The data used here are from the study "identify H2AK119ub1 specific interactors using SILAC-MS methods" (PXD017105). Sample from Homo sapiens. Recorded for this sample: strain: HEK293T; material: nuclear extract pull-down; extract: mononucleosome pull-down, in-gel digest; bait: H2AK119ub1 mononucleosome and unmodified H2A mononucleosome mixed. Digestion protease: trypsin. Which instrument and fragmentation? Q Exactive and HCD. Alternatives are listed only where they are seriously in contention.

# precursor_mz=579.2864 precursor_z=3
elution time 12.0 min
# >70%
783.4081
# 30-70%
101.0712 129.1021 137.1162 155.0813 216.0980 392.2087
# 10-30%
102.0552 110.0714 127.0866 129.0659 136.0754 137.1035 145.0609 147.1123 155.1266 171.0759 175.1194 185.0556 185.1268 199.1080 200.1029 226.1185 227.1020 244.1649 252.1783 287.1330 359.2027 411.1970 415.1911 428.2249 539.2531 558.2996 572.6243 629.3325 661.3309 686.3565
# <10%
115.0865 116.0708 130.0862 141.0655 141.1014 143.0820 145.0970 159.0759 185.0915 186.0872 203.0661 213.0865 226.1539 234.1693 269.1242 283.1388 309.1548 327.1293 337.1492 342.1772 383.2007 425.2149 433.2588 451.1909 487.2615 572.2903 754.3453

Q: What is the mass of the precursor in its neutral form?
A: Taking the proton mass 1.00728 off the m/z and then multiplying by 3 gives 1734.837 Da.

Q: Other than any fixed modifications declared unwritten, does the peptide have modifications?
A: No, nothing to report.

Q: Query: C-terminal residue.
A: Arginine (R).

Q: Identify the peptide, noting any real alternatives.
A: SGAAQPGAGGAQPGAAQPSR
Reliability: 99%
Competing matches: n/a

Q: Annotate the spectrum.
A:
- 101.0712: Q immonium
- 145.0609: b2
- 175.1194: y1
- 186.0872: internal GAG
- 200.1029: internal GAA
- 216.0980: b3
- 226.1185: internal PGA
- 269.1242: b4-H2O
- 283.1388: internal QPG
- 287.1330: b4
- 342.1772: y3-NH3
- 359.2027: y3
- 383.2007: y8-H2O++
- 392.2087: y8++
- 411.1970: internal PGAGGA
- 415.1911: b5
- 425.2149: internal PGAAQ
- 487.2615: y4
- 558.2996: y5
- 629.3325: y6
- 661.3309: y15++
- 686.3565: y7
- 754.3453: b10
- 783.4081: y8

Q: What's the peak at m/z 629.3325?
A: m/z 629.3325 represents y6, namely the last 6 residues (AAQPSR), charge 1+.

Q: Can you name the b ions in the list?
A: b2, b3, b4, b5 and b10.